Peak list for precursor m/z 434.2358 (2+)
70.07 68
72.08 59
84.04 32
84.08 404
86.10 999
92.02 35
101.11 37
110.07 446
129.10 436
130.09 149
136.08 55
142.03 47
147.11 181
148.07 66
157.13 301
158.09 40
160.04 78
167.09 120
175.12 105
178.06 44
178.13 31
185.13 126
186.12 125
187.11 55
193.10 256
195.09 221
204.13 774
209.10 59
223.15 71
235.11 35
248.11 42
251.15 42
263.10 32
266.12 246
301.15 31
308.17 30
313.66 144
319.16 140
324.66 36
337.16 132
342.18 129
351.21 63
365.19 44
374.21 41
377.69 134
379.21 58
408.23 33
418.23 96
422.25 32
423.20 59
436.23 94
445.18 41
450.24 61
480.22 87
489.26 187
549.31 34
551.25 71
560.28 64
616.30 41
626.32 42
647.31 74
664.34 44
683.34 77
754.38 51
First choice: LAGHAVDGK
Conf.: 0.99
Modifications: none
Formula: C37H62N12O12
Monoisotopic mass: 866.4610 Da
Precursor error: -4.6 ppm
Cleavages seen: 8 of 8
Taxon: Nitrospira moscoviensis
Order not shown by the fragments: none
Fragment assignments:
ion	m/z
y1	147.11
y2	204.13
y3	319.16
y4	418.23
y5	489.26
y6	626.32
y6 2+	313.66
y7	683.34
y7 2+	342.18
y8	754.38
y8 2+	377.69
b2	185.13
b4	379.21
b5	450.24
b6	549.31
b7	664.34
y1-H2O	129.10
y1-NH3	130.09
y2-H2O	186.12
y2-NH3	187.11
y3-H2O	301.15
a2	157.13
a4	351.21
a5	422.25
GH-CO internal	167.09
GH internal	195.09
HA internal	209.10
AGH internal	266.12
HAV internal	308.17
AGHA internal	337.16
GHAV internal	365.19
HAVD internal	423.20
Imm-V	72.08
Imm-K-NH3	84.08
Imm-L/I	86.10
Imm-K	101.11
Imm-H	110.07

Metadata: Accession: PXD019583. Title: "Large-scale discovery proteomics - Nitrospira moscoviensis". Derived from Nitrospira moscoviensis. For digestion, trypsin was used. Data acquired on Q Exactive.